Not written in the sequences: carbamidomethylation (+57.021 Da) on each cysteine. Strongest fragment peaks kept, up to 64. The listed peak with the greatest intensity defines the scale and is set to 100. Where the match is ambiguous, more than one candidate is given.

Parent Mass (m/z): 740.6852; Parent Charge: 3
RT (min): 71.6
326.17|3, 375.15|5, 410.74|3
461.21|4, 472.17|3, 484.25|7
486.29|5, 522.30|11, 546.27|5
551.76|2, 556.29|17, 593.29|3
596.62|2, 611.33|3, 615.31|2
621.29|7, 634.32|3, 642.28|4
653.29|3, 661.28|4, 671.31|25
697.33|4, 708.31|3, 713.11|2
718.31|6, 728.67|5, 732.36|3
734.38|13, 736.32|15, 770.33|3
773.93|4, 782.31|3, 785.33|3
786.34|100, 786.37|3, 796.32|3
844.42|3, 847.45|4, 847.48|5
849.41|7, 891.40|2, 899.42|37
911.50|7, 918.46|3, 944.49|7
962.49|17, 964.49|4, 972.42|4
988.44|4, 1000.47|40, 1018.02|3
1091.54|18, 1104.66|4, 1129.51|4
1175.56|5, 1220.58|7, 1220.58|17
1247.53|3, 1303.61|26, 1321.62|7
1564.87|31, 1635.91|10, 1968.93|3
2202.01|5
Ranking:
  ILGHTPDLDEETIDDAFYR | 99%
PTMs: none
Molecular formula: C98H146N24O35
Monoisotopic mass: 2219.0382 Da
Precursor mass error: -2.0 ppm
Intensity explained: 61%
Backbone bonds with an ion: 9 of 18
Matched peaks:
- int PDL, 326.17
- b_5, 522.30
- b_10++, 546.27
- y_4, 556.29
- y_5, 671.31
- b_7, 734.38
- y_6, 786.34
- y_15-H2O++, 891.40
- y_7, 899.42
- b_9-H2O, 944.49
- b_9, 962.49
- y_17-H2O++, 988.44
- y_8, 1000.47
- b_10, 1091.54
- y_9, 1129.51
- b_11, 1220.58
- b_12-H2O, 1303.61
- b_12, 1321.62

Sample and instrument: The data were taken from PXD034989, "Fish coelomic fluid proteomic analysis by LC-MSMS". The enzyme used for digestion was trypsin. The instrument used was timsTOF Pro.